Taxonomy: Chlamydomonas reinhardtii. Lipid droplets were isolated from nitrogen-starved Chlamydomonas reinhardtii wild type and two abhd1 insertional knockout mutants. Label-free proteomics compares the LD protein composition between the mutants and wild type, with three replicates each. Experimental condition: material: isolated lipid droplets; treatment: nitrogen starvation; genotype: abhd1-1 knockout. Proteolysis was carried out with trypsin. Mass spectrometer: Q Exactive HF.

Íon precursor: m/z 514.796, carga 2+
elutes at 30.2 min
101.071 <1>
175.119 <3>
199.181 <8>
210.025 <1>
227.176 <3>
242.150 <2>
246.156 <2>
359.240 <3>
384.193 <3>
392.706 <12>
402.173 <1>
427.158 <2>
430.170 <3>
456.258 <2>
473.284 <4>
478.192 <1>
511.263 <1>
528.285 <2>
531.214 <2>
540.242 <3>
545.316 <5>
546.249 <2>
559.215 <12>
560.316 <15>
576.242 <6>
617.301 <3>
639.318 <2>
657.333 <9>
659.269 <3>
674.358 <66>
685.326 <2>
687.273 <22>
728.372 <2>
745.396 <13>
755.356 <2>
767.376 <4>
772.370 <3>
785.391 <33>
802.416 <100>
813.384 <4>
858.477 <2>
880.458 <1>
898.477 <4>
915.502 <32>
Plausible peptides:
- ILQNSNLAR, probability 99%
Modifications: none; Theoretical neutral mass: 1027.5774 Da; Share of listed intensity explained: 73%; Backbone bonds with an ion: 8 of 8; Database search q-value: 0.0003; Precursor neutral mass: 1027.577 Da
Peaks accounted for:
y1 175.119
y2 246.156
y3 359.240
y4 473.284
y5 560.316
y6 674.358
y7 802.416
y8 915.502
b2 227.176
y4-NH3 456.258
y6-NH3 657.333
y7-NH3 785.391
y7-H2O^2 392.706
y8-NH3 898.477
a2 199.181
int(LQ) 242.150
imm Q 101.071